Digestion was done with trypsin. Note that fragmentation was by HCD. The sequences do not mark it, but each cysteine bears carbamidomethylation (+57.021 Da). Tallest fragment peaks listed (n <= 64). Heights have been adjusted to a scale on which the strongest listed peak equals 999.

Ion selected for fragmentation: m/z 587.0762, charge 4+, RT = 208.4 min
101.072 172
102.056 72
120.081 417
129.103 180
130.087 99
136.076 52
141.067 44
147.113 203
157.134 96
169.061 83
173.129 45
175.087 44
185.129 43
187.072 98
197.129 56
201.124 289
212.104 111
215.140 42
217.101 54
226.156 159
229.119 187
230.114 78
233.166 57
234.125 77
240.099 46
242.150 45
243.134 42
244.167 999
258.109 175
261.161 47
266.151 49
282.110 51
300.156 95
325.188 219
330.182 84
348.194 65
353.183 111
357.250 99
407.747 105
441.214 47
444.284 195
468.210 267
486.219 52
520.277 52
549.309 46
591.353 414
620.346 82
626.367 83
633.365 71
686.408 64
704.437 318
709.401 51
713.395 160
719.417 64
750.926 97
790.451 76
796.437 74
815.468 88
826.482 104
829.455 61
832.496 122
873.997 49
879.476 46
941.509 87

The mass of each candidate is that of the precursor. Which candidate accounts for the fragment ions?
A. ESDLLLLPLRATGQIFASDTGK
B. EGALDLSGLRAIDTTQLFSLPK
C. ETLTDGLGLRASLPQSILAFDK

B, which is EGALDLSGLRAIDTTQLFSLPK.

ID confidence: near certain
Assignments: 244.167: y2 | 120.081: imm F | 591.353: y5 | 704.437: y6 | 201.124: int LS | 468.210: b5-H2O | 147.113: y1 | 444.284: y4 | 229.119: int LD | 129.103: y1-H2O | 258.109: b3 | 101.072: imm Q | 226.156: y2-H2O | 832.496: y7 | 353.183: b4-H2O | 407.747: y7-H2O^2+ | 357.250: y3 | 130.087: y1-NH3 | 187.072: b2 | 157.134: int AL-CO | 300.156: int ALD | 815.468: y7-NH3 | 330.182: int LFS-H2O | 169.061: b2-H2O | 230.114: a3 | 102.056: a1 | 348.194: int LFS | 233.166: int LF-CO | 486.219: b5 | 873.997: y16^2+ | 261.161: int LF | 240.099: b3-H2O | 173.129: int LS-CO | 242.150: int QL | 185.129: int AL